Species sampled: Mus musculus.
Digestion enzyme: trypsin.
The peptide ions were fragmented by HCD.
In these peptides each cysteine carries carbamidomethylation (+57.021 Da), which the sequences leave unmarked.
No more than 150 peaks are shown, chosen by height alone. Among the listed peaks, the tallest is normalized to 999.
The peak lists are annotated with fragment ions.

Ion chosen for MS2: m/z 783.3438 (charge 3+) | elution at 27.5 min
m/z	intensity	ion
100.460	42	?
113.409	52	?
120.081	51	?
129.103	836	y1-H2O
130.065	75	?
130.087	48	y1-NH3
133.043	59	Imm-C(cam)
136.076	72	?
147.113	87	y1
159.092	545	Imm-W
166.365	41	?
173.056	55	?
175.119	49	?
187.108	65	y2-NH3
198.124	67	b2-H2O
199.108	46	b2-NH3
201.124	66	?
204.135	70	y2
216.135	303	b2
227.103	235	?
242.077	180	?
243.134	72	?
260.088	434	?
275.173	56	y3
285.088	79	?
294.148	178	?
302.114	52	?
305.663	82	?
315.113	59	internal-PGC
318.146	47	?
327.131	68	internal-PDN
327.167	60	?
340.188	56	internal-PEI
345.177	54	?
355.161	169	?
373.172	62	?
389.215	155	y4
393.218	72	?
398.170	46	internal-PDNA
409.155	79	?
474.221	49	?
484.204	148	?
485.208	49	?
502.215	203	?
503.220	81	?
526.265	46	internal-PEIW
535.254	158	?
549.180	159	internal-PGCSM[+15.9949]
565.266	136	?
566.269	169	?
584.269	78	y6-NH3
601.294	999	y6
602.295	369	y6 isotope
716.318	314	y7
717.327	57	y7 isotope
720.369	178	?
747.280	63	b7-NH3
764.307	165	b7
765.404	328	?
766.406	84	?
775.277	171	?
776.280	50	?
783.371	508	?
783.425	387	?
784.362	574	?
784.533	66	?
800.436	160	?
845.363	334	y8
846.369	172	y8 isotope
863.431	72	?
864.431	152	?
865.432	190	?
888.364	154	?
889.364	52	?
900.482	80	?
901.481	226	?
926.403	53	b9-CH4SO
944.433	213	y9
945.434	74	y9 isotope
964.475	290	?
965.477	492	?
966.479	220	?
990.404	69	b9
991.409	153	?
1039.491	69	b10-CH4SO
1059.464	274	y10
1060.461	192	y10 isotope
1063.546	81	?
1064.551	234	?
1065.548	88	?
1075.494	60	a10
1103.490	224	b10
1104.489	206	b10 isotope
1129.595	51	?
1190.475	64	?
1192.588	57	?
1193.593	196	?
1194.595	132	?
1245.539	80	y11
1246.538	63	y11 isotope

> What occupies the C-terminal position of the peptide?
Residue: lysine (K).

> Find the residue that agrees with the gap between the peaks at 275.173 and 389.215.
The gap amounts to 114.042; the matching residue is asparagine (N) at residue mass 114.043.

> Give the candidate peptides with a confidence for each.
1. SKPGCSM[+15.9949]PEIWDVEDPDNAGK, 0.99

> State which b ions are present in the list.
b2, b7, b9 and b10.

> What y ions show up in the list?
y1, y2, y3, y4, y6, y7, y8, y9, y10 and y11.